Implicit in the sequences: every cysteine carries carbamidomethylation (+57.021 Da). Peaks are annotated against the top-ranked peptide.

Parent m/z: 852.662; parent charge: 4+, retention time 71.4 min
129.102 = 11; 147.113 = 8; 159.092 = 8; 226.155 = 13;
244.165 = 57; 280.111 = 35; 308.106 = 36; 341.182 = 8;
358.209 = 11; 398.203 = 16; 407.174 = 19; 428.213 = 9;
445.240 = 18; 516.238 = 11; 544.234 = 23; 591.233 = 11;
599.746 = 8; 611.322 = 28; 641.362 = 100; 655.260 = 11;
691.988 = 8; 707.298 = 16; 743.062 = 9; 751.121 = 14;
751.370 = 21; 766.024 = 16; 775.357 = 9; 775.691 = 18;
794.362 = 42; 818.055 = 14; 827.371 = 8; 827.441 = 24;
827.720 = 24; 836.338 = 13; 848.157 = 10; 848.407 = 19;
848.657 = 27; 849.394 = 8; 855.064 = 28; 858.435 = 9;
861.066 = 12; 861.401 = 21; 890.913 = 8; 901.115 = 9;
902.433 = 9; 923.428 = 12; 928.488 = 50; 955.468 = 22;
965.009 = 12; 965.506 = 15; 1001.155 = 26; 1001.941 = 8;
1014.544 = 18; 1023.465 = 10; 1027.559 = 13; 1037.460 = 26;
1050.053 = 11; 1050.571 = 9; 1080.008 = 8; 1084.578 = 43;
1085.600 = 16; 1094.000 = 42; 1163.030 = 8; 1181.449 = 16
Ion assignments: 129.102 y1-H2O; 147.113 y1; 159.092 immonium W; 226.155 y2-H2O; 244.165 y2; 280.111 a2; 308.106 b2; 341.182 y3-NH3; 358.209 y3; 398.203 internal-PVSN; 407.174 b3; 428.213 y4-NH3; 445.240 y4; 516.238 a4; 544.234 b4; 591.233 b9^2+; 611.322 y11^2+; 641.362 y6; 655.260 b10^2+; 707.298 b5; 743.062 y20^3+; 751.121 y26^4+; 751.370 y26^4+ M+1; 775.357 b19^3+; 775.691 b19^3+ M+1; 794.362 b20^3+; 827.441 y7; 836.338 b6; 848.157 p-H2O^4+; 848.407 p-NH3^4+; 848.657 p-NH3^4+ M+1; 861.066 b22^3+; 861.401 b22^3+ M+1; 901.115 y24^3+; 928.488 y8; 955.468 y25^3+; 965.009 y17^2+; 965.506 y17^2+ M+1; 1001.155 y26^3+; 1001.941 b16^2+; 1014.544 y18^2+; 1027.559 y9; 1037.460 b17^2+; 1050.053 y19^2+; 1084.578 y10; 1094.000 b18^2+; 1181.449 b9
Sequence: CFVHYETEDQAVETRHALHGVTWPVSNPK [very strong, 99%]
Modified residues: only the fixed ones; Calculated monoisotopic mass: 3406.6153 Da; Share of listed intensity explained: 83%; Bonds covered: 21 of 28; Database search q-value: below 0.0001; Protein: Venom dipeptidyl peptidase 4 (LOC113501552, A0A7E5WD01); Residues: 654-682; Measured neutral mass: 3406.619 Da; Order taken from the database: C1-F2, T7-D9, E13-H16, P24-V25

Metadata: The sample was obtained from Trichoplusia ni. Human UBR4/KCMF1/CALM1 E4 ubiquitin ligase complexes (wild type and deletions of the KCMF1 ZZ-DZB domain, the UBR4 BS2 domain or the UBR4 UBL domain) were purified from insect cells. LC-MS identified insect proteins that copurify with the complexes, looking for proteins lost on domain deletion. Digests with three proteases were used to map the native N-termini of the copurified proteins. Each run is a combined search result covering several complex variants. Complexes overexpressed in High Five cells, purified by HisTrap and size-exclusion chromatography; in-solution urea denaturation, DTT/IAA, digestion with trypsin, LysC or AspN (semi-specific N-terminal search); Orbitrap Exploris 480. Experimental condition: strain: High Five cells; material: purified recombinant human UBR4/KCMF1/CALM1 complex with copurified insect proteins; extract: HisTrap affinity and size-exclusion purification. The digest was prepared with trypsin. Acquired on Orbitrap Exploris 480 with HCD.